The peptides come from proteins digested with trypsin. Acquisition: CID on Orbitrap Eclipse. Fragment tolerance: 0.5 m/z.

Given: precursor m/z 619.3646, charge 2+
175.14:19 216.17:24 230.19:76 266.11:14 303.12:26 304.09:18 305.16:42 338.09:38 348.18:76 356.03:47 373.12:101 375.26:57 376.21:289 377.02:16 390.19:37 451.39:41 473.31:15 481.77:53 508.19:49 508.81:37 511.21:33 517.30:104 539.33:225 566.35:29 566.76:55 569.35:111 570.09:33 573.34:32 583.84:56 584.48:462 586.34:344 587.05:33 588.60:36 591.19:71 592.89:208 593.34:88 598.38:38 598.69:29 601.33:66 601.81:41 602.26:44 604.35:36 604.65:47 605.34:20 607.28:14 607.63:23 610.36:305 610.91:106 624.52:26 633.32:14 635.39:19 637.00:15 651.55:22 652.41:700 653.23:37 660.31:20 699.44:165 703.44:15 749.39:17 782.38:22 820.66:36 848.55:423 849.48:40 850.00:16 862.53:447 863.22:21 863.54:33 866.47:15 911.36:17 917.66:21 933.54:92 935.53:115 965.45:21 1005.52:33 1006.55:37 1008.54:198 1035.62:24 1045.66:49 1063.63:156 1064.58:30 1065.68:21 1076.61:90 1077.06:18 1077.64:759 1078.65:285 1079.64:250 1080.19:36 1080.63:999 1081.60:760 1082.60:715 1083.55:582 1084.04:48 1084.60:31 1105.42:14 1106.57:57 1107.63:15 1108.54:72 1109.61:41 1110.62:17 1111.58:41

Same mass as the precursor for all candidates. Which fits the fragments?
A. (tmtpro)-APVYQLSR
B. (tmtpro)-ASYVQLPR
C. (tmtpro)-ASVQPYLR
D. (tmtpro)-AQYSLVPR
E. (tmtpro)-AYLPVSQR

Answer: E

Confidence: 0.99
Annotation: 175.14 y_1+ | 303.12 y_2+ | 348.18 a_1+ | 373.12 y_3-NH3+ | 376.21 b_1+ | 377.02 b_1+ M+1 | 390.19 y_3+ | 539.33 b_2+ | 569.35 y_5-NH3+ | 586.34 y_5+ | 610.36 parent-H2O++ | 652.41 b_3+ | 653.23 b_3+ M+1 | 699.44 y_6+ | 848.55 b_5+ | 849.48 b_5+ M+1 | 862.53 y_7+ | 935.53 b_6+ | 1035.62 a_7+ | 1045.66 b_7-H2O+ | 1063.63 b_7+ | 1064.58 b_7+ M+1